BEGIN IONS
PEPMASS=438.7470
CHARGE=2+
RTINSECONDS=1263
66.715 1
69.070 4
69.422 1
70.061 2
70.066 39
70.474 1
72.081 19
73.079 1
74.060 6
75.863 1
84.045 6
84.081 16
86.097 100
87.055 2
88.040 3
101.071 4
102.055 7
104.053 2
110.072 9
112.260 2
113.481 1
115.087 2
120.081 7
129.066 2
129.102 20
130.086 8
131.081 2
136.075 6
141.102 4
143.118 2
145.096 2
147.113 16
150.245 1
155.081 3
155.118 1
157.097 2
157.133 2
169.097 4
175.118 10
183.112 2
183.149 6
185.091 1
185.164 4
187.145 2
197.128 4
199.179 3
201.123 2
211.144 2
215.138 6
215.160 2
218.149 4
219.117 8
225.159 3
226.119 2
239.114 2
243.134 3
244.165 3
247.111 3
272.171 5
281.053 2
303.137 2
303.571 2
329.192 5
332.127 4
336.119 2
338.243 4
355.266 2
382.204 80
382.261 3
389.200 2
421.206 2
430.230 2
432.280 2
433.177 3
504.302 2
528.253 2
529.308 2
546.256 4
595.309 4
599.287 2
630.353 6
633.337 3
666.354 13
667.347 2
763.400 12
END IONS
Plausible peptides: {"IPAM[+31.9898]TIAK": 0.90}
PTMs: dioxidation on M4; Molecular formula: C38H69N9O12S; Explained intensity: 66%; Backbone bonds with an ion: 7 of 7; Protein: 60 kDa heat shock protein, mitochondrial (HSPD1, P31081); Residues: 474-481; Observed mass: 875.479 Da
Peak assignments: P immonium at 70.07; T immonium at 74.06; K-NH3 immonium at 84.08; L/I immonium at 86.10; M immonium at 104.05; y1-H2O at 129.10; y1-NH3 at 130.09; internal-PA-CO at 141.10; y1 at 147.11; internal-PA at 169.10; a2 at 183.15; internal-TI-CO at 187.15; internal-TI-H2O at 197.13; y2-NH3 at 201.12; b2 at 211.14; internal-TI at 215.14; y2 at 218.15; internal-PAM[+31.9898] at 332.13; internal-AM[+31.9898]T at 336.12; y7²⁺ at 382.20; p-NH3²⁺ at 430.23; y4 at 432.28; internal-PAM[+31.9898]T at 433.18; b5-H2O at 528.25; b5 at 546.26; y5 at 595.31; y6 at 666.35; y7 at 763.40

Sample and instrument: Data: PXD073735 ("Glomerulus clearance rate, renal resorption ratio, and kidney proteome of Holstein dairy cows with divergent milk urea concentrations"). Sample: Bos taurus. Sample conditions: strain: German Holstein; material: kidney cortex and medulla; medium: total mixed ration, 15% crude protein. The protein sample was treated with trypsin for digestion. Instrument of acquisition: Q Exactive HF.